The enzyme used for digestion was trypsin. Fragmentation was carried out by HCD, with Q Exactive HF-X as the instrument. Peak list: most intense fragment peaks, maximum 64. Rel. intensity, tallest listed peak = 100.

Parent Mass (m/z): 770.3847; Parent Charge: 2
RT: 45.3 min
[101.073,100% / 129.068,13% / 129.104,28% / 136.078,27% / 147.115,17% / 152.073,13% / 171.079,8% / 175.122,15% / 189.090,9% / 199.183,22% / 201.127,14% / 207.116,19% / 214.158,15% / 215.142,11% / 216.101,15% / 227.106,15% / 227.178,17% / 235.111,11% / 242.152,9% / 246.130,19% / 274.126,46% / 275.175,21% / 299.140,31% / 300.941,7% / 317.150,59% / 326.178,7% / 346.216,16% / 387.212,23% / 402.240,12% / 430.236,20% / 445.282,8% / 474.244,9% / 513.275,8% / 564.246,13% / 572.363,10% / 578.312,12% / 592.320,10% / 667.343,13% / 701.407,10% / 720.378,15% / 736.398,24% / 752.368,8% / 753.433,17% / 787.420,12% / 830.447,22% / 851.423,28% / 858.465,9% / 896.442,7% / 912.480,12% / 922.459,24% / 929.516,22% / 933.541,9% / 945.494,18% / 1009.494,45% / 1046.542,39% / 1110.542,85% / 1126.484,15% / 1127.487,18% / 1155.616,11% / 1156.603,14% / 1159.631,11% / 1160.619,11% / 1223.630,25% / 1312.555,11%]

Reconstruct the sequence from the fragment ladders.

Precursor (2+) at m/z 770.3847: neutral mass 1538.755 Da.

The y series is read from the C-terminus and starts from water plus a proton (19.018):
y1 147.115: +128.097 = K
y? 275.175: +128.060 = a gap (could be Q, or A + G, in either order)
y? 346.216: +71.041 = A
y? 445.282: +99.066 = V
y? 592.320: +147.038 = M(+15.99)
y? 720.378: +128.058 = Q
y? 851.423: +131.045 = M
y? 922.459: +71.036 = A
y? 1009.494: +87.035 = S
y? 1110.542: +101.048 = T
y? 1223.630: +113.088 = L/I
From the final y ion to the whole peptide (MH+): 316.13 = a gap (could be C(+57.02) + R, in either order)

The b series goes from the N-terminus, and its starting value is a proton (1.007):
b2 189.090: +188.083 = a gap (could be S + T, in either order)
b3 317.150: +128.060 = Q
b4 430.236: +113.086 = L/I

Putting the steps together: [gap 188.083]QLTSAMQM[Oxidation]VA[gap 128.060]K. This is not a full sequence. Read L as L or I.

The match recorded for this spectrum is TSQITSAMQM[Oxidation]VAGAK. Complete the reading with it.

- TS: calculated 188.080, observed 188.083
- GA: calculated 128.059, observed 128.060
The peptide's calculated mass is 1538.743 Da.

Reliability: fairly confident, 90%
Peak assignments: 101.073 imm Q, 129.104 y(1)-H2O, 147.115 y(1), 171.079 b(2)-H2O, 189.090 b(2), 201.127 y(2)-NH3, 275.175 y(3), 299.140 b(3)-H2O, 317.150 b(3), 346.216 y(4), 402.240 a(4), 430.236 b(4), 445.282 y(5), 513.275 b(5)-H2O, 592.320 y(6), 667.343 y(13)-H2O^2+, 720.378 y(7), 787.420 y(8)-CH4SO, 851.423 y(8), 858.465 y(9)-CH4SO, 922.459 y(9), 945.494 y(10)-CH4SO, 1009.494 y(10), 1046.542 y(11)-CH4SO, 1110.542 y(11), 1159.631 y(12)-CH4SO, 1223.630 y(12)
Likely co-fragmented peptide: LKVGDVTEEANPEVEEGQVIR (3+), giving 175.122 y(1), 572.363 y(5), 701.407 y(6), 830.447 y(7), 929.516 y(8), 1155.616 y(10), 1156.603 b(11)